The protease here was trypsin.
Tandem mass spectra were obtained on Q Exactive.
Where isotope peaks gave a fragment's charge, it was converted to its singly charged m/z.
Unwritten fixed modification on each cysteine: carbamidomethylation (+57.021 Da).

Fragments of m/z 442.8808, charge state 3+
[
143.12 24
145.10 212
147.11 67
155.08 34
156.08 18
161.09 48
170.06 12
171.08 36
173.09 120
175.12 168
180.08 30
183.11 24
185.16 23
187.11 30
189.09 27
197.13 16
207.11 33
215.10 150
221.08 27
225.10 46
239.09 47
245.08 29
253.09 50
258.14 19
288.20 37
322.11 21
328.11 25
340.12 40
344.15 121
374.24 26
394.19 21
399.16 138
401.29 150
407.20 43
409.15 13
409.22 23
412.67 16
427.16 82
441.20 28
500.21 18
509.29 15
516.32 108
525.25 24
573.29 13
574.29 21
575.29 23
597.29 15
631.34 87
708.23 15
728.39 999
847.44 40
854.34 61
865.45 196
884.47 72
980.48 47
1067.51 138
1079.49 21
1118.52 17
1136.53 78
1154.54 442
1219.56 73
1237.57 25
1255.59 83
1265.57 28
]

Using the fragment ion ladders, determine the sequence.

The precursor is at m/z 442.8808, its charge is 3+, and its neutral mass is 1325.621 Da.

The y ladder begins at 19.018 (water plus a proton) and is read from the C-terminus:
y1 175.12: +156.10 = R
y2 288.20: +113.08 = L/I
y3 401.29: +113.09 = L/I
y4 516.32: +115.03 = D
y5 631.34: +115.02 = D
y6 728.39: +97.05 = P
y7 865.45: +137.06 = H
y8 980.48: +115.03 = D
y9 1067.51: +87.03 = S
y10 1154.54: +87.03 = S
y11 1255.59: +101.05 = T
From the final y ion to the full peptide (MH+): 71.04 = A

We match the spectrum to ATSSDHPDDILR, calculated mass 1325.621 Da. The steps do not tell L from I, so the letters chosen there are not shown by the ladders.

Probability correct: 0.99
Interpreted peaks:
* 728.39 = y6
* 1154.54 = y10
* 145.10 = a2
* 865.45 = y7
* 175.12 = y1
* 401.29 = y3
* 1067.51 = y9
* 344.15 = internal DDI
* 173.09 = b2
* 516.32 = y4
* 631.34 = y5
* 1255.59 = y11
* 427.16 = internal SSDH
* 1136.53 = y10-H2O
* 253.09 = internal DH
* 161.09 = internal TS-CO
* 980.48 = y8
* 225.10 = internal DH-CO
* 847.44 = y7-H2O
* 340.12 = internal SDH
* 288.20 = y2
* 171.08 = internal TS-H2O
* 155.08 = b2-H2O
* 441.20 = internal PDDI
* 189.09 = internal TS
* 1237.57 = y11-H2O
* 328.11 = internal PDD
* 525.25 = y9-H2O^2+
* 322.11 = internal SDH-H2O